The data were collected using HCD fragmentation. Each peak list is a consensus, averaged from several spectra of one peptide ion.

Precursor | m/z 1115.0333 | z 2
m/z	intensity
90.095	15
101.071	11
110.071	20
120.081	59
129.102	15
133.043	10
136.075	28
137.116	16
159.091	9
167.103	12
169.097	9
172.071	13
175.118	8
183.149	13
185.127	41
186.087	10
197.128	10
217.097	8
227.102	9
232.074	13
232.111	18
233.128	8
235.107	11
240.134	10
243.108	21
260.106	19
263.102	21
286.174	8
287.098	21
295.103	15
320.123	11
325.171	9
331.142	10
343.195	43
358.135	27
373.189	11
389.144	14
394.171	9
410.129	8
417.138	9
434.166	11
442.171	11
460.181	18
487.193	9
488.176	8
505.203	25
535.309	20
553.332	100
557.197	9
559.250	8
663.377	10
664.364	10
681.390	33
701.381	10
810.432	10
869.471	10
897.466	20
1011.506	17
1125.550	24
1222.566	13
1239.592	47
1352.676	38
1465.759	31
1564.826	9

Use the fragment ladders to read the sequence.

For the precursor at m/z 1115.0333 in charge state 2+, the neutral mass is 2228.052 Da.

y series from the C-terminal end, starting value H2O + H+ (19.018):
y1 185.127: +166.109 = R(+10.01)
y2 286.174: +101.047 = T
y3 343.195: +57.021 = G
y5 553.332: +210.137 = perhaps L/I + P (order unknown)
y6 681.390: +128.058 = Q
y7 810.432: +129.042 = E
y8 897.466: +87.034 = S
y9 1011.506: +114.040 = N
y10 1125.550: +114.044 = N
y11 1239.592: +114.042 = N
y12 1352.676: +113.084 = L/I
y13 1465.759: +113.083 = L/I
y14 1564.826: +99.067 = V
Last y ion to whole peptide (MH+): 664.23 = residues left unassigned

b ladder as read from the N-terminus, with a proton (1.007) as the base:
b2 263.102: +262.095 = perhaps D + F, or M + M (order unknown)
b3 320.123: +57.021 = G
b4 434.166: +114.043 = N
b5 505.203: +71.037 = A

Joining the ladders at b 505.203 and y 1564.826: 160.04 = perhaps C + G (order unknown)

Putting the steps together: (262.095 Da)GNA(160.04 Da)VLLNNNSEQ(210.137 Da)GTR[Label:13C(6)15N(4)]. This is not a full sequence. L = Leu or Ile.

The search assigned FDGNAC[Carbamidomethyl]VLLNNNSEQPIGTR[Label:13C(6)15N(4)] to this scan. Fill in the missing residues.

- FD: calculated 262.095, observed 262.095
- C[Carbamidomethyl]: calculated 160.031, observed 160.04
- PI: calculated 210.137, observed 210.137
Calculated mass 2228.052 Da; observed 2228.052 Da.

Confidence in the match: 99%
Peak identities:
101.07  imm. Q
120.08  imm. F
133.04  imm. C(cam)
172.07  internal-GN
185.13  y1+
186.09  internal-NA
232.07  internal-AC[Carbamidomethyl]
232.11  internal-C[Carbamidomethyl]V-CO
235.11  a2+
243.11  internal-GNA
260.11  internal-C[Carbamidomethyl]V
263.10  b2+
286.17  y2+
287.10  internal-DGN
320.12  b3+
331.14  internal-AC[Carbamidomethyl]V
343.20  y3+
358.14  internal-DGNA
373.19  internal-C[Carbamidomethyl]VL
417.14  b4-NH3+
434.17  b4+
487.19  b5-H2O+
488.18  b5-NH3+
505.20  b5+
553.33  y5+
663.38  y6-H2O+
664.36  y6-NH3+
681.39  y6+
810.43  y7+
897.47  y8+
1011.51  y9+
1125.55  y10+
1222.57  y11-NH3+
1239.59  y11+
1352.68  y12+
1465.76  y13+
1564.83  y14+